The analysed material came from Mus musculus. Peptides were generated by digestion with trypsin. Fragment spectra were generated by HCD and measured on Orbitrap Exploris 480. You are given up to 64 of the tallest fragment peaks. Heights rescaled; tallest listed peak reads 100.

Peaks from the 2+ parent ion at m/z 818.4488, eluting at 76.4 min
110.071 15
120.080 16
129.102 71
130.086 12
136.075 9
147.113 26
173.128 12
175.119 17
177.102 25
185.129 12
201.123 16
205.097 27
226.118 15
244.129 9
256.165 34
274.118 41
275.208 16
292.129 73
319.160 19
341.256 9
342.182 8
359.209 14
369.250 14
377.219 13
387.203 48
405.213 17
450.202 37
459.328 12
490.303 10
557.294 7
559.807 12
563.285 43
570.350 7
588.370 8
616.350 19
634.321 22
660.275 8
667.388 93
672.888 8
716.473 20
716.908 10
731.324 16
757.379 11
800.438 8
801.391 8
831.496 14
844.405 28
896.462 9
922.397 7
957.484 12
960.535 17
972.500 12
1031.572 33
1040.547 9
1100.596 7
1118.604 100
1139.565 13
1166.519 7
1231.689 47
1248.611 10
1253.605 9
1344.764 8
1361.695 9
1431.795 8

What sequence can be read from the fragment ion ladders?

Precursor m/z = 818.4488, charge = 2+, neutral mass = 1634.883 Da.

Here is the y series, read from the C-terminus and starting from water plus a proton (19.018):
y1 147.113: +128.095 = K
y2 275.208: +128.095 = K
y4 459.328: +184.120 = a gap (could be A + L/I, in either order)
y5 588.370: +129.042 = E
y6 716.473: +128.103 = K
y7 831.496: +115.023 = D
y8 960.535: +129.039 = E
y9 1031.572: +71.037 = A
y10 1118.604: +87.032 = S
y11 1231.689: +113.085 = L/I
y12 1344.764: +113.075 = L/I
y13 1431.795: +87.031 = S
Last y ion to whole peptide (MH+): 204.10 = a gap (could be F + G, in either order)

Reading from the N-terminal end, the b series starts at a proton (1.007):
b2 205.097: +204.090 = a gap (could be F + G, in either order)
b3 292.129: +87.032 = S
b4 405.213: +113.084 = L/I
b ion 1248.611: +843.398 = residues left unassigned
b ion 1361.695: +113.084 = L/I
The gap from the last b ion to the whole peptide (MH+, less water) is 256.18, which corresponds to possibly K + K

Between the cleavages of b 1248.611 and y 459.328, by the precursor mass: 71.04 = A

These steps get as far as [gap 204.090]SLLSAEDKEALKK, leaving the gaps open. L = Leu or Ile.

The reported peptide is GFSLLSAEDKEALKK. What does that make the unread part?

The gap of 204.090 is GF, calculated 204.090.
Its calculated mass is 1634.888 Da, and the precursor gives 1634.883.

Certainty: confident, 99%
Ion assignments: y10 at 1118.604, b3 at 292.129, y1-H2O at 129.102, b4-H2O at 387.203, y11 at 1231.689, b3-H2O at 274.118, y9 at 1031.572, b2 at 205.097, y1 at 147.113, a2 at 177.102, y6 at 716.473, y11^2 at 616.350, y8 at 960.535, b4 at 405.213, internal SL at 201.123, imm(F) at 120.080, y2 at 275.208, y7 at 831.496, a4 at 377.219, y1-NH3 at 130.086, internal SL-CO at 173.128, y10^2 at 559.807, y4 at 459.328, internal AL at 185.129, b12 at 1248.611, internal DK at 244.129, b13 at 1361.695, y12^2 at 672.888, y5 at 588.370, y13 at 1431.795, y12 at 1344.764, y10-H2O at 1100.596